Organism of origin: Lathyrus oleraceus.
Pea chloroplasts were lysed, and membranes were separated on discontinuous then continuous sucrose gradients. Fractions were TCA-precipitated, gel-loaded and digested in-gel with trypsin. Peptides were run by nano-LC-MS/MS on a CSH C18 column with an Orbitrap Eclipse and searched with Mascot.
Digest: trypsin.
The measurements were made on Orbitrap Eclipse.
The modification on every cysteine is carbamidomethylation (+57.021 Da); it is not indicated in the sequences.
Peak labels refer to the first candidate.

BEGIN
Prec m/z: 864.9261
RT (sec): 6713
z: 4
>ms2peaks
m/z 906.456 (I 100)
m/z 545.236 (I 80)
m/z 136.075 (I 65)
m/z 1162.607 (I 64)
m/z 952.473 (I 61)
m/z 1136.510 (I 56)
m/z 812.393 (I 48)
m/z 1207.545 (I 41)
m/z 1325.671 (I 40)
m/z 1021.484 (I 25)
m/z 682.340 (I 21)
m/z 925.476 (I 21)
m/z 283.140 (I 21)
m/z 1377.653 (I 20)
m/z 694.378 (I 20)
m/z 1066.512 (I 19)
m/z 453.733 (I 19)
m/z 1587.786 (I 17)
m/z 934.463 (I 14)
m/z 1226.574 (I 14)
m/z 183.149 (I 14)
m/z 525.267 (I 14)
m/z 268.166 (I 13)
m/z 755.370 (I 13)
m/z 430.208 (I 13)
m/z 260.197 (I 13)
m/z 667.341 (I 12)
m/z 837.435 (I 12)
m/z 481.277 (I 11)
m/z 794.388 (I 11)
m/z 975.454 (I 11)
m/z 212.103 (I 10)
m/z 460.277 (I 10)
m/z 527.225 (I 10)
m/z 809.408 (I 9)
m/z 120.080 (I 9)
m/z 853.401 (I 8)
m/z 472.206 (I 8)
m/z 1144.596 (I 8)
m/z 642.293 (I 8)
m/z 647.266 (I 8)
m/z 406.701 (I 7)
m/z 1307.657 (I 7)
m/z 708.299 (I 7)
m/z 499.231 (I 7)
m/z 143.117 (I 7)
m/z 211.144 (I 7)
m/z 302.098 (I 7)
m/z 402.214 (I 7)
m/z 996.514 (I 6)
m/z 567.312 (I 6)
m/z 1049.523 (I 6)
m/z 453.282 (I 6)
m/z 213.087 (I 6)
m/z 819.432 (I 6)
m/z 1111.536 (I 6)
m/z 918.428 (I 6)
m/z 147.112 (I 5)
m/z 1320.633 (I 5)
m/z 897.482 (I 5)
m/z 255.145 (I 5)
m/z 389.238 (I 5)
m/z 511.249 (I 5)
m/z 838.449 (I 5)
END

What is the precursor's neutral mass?
It comes to 3455.675 Da, via (m/z − 1.00728) × 4.

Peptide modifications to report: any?
Modifications to report: none.

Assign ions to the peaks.
147.112 [y1]; 260.197 [y2]; 389.238 [y3]; 460.277 [y4]; 694.378 [y6]; 809.408 [y7]; 906.456 [y8]; 453.733 [y8^2]; 1021.484 [y9]; 511.249 [y9^2]; 1136.510 [y10]; 1207.545 [y11]; 1320.633 [y12]; 1377.653 [y13]; 1587.786 [y15]; 1066.512 [y21^2]; 481.277 [b6]; 667.341 [b8]; 952.473 [b11]; 1049.523 [b12]; 1162.607 [b13]; 1325.671 [b14]; 819.432 [b10-H2O]; 934.463 [b11-H2O]; 1144.596 [b13-H2O]; 1307.657 [b14-H2O]; 453.282 [a6]; 183.149 [PL-CO internal]; 211.144 [PL internal]; 212.103 [GGP internal]; 213.087 [DP internal]; 268.166 [GPL internal]; 283.140 [PGGA internal]; 302.098 [ADD internal]; 430.208 [PGGAF internal]; 545.236 [PGGAFD internal]; 567.312 [PLGEGL internal]; 647.266 [PDSFAE internal]; 120.080 [immonium F]; 136.075 [immonium Y]

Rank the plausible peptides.
VGGGPLGEGLDPLYPGGAFDPLGLADDPDSFAELK
ID confidence: 0.99
Alternatives: none found

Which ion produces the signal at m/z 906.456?
The ion observed at m/z 906.456 is y8. It represents the last 8 residues (PDSFAELK), charge 1+.

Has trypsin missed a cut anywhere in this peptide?
None.